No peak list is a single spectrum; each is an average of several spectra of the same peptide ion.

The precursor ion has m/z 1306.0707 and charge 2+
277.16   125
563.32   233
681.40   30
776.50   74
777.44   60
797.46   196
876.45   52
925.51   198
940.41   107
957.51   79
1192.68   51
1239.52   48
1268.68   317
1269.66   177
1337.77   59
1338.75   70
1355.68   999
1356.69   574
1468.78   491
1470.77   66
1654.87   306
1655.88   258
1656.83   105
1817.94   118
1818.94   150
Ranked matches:
1. M[Oxidation]EQFNQYWISSQQQYAEMQR (90%)
Modified residues: oxidation on M1; Monoisotopic mass: 2610.1268 Da; Explained intensity: 93%
Interpreted peaks: 563.32 = y4; 797.46 = y6; 925.51 = y7; 1268.68 = y10; 1355.68 = y11; 1468.78 = y12; 1654.87 = y13; 1817.94 = y14; 277.16 = b2; 957.51 = b7; 1337.77 = y11-18; 1338.75 = y11-17; 776.50 = b6-18; 940.41 = b7-17; 1239.52 = b9-17; 1269.66 = y10 M+1; 1356.69 = y11 M+1; 1655.88 = y13 M+1; 1818.94 = y14 M+1

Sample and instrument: Source organism: Zea mays. How were the ions fragmented? By HCD. Fragment m/z values are accurate only to about 0.5.